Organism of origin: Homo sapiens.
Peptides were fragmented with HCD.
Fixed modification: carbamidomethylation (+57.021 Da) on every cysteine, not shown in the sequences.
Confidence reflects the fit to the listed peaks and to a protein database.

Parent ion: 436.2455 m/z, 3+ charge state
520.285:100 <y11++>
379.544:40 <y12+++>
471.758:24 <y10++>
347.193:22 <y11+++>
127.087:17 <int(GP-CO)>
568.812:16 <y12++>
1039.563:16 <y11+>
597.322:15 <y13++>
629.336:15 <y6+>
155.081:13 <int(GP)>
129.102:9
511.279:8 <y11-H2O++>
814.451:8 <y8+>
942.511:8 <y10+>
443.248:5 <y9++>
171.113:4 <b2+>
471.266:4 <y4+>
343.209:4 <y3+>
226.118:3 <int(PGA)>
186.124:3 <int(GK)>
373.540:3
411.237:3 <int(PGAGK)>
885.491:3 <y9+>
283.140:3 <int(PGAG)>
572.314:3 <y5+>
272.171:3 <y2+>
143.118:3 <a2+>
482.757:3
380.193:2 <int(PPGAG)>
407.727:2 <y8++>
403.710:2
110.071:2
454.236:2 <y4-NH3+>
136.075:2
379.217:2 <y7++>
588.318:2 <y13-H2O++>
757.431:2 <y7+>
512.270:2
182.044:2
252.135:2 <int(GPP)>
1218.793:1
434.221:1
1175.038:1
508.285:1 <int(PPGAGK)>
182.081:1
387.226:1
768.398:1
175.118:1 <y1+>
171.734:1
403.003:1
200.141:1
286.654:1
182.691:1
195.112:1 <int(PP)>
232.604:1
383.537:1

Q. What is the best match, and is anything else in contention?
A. LGPPGAGKGTQAPR
Conf.: very high